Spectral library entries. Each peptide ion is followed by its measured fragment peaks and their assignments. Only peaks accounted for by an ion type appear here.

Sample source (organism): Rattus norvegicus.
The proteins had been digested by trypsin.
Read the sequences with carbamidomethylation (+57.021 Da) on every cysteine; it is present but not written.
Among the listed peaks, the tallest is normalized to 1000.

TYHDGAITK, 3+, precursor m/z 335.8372
101.108 <58> <immonium K>
110.071 <1000> <immonium H>
129.102 <777> <y(1)-H2O>
130.086 <515> <y(1)-NH3>
136.075 <429> <immonium Y>
147.113 <556> <y(1)>
230.149 <168> <y(2)-H2O>
237.123 <86> <a(2)>
244.092 <147> <internal DGA>
248.160 <593> <y(2)>
310.115 <100> <internal HDG>
361.244 <92> <y(3)>
371.197 <277> <y(7)(2+)>
381.151 <203> <internal HDGA>
416.155 <77> <internal YHD>
473.178 <58> <internal YHDG>
489.303 <76> <y(5)>
604.328 <166> <y(6)>
627.253 <70> <b(6)-H2O>
Reliability: almost certain